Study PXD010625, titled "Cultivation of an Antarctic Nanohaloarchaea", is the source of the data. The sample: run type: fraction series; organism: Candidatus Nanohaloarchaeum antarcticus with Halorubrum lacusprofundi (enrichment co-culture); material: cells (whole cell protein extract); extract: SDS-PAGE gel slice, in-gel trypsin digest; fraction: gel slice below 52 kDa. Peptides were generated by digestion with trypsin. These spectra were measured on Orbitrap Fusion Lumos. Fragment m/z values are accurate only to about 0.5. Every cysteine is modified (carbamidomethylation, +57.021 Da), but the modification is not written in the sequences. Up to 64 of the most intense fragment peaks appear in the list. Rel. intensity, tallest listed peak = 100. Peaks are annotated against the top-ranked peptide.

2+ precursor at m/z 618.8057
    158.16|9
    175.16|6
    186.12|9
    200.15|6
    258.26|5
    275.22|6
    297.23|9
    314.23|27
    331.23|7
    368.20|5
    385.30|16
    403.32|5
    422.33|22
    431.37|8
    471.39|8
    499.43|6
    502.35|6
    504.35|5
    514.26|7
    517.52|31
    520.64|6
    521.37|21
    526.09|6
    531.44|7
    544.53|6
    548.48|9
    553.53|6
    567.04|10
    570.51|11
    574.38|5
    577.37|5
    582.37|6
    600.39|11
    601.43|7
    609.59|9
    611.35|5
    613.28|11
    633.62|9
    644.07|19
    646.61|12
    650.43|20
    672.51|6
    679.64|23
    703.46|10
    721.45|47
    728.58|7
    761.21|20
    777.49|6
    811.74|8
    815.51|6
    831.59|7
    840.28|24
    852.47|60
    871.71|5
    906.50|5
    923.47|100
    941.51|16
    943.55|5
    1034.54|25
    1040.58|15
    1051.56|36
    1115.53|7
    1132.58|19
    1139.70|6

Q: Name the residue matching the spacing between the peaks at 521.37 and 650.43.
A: The difference is 129.06, which corresponds to glutamate (E), residue mass 129.04.

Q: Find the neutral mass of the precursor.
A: 1235.597 Da, which is the difference m/z − 1.00728 multiplied by 2.

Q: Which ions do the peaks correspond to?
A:
158.16	a2
186.12	b2
258.26	y2-NH3
275.22	y2
297.23	b3-NH3
314.23	b3
368.20	b4-NH3
385.30	b4
422.33	y3
504.35	y4-NH3
517.52	y9-H2O++
521.37	y4
650.43	y5
703.46	y6-H2O
721.45	y6
815.51	b8
852.47	y7
906.50	y8-NH3
923.47	y8
1034.54	y9-NH3
1051.56	y9

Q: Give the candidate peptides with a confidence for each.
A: NAQAMAEVFQK [99%]